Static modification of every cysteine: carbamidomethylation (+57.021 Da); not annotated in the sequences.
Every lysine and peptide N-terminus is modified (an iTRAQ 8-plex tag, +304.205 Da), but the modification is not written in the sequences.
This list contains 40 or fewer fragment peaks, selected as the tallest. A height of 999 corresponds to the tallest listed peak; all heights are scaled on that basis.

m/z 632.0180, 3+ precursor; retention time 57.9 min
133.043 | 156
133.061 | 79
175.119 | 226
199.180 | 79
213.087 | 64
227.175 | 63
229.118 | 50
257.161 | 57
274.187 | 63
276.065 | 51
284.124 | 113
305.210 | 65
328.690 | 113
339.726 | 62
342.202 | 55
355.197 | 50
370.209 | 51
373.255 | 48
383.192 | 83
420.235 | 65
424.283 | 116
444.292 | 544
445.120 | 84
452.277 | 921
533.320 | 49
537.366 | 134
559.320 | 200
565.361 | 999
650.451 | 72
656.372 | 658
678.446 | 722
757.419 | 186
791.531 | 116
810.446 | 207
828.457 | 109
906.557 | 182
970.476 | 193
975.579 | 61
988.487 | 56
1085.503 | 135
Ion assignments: 175.119 (y1); 274.187 (y2); 373.255 (y3); 444.292 (y4); 559.320 (y5); 656.372 (y6); 328.690 (y6^2); 757.419 (y7); 828.457 (y8); 988.487 (y9); 452.277 (b1); 565.361 (b2); 678.446 (b3); 791.531 (b4); 906.557 (b5); 257.161 (y2-17); 370.209 (y7-18^2); 810.446 (y8-18); 970.476 (y9-18); 1085.503 (y10-18); 424.283 (a1); 537.366 (a2); 650.451 (a3); 199.180 (int. IL-28); 213.087 (int. PD); 227.175 (int. IL); 229.118 (int. LD); 276.065 (int. DC); 284.124 (int. PDA); 342.202 (int. LLD); 383.192 (int. PDAV); 133.043 (imm. C(cam)); 305.210 (cleaved tag)
Putative peptide: FILLDCATPDAVVR
Confidence in the match: 0.99
Modified residues: only the fixed ones
Chemical formula: C78[13C]7H140N21[15N]O24S
Calculated monoisotopic mass: 1893.0337 Da
Intensity explained: 94%
Cleavages seen: 13 of 13
Measured neutral mass: 1893.032 Da
Order taken from the database: none

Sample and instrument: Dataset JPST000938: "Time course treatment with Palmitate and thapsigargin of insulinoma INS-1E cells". The material is from Rattus rattus. The peptides result from digestion with trypsin. Spectra were recorded on LTQ Orbitrap Velos using HCD fragmentation.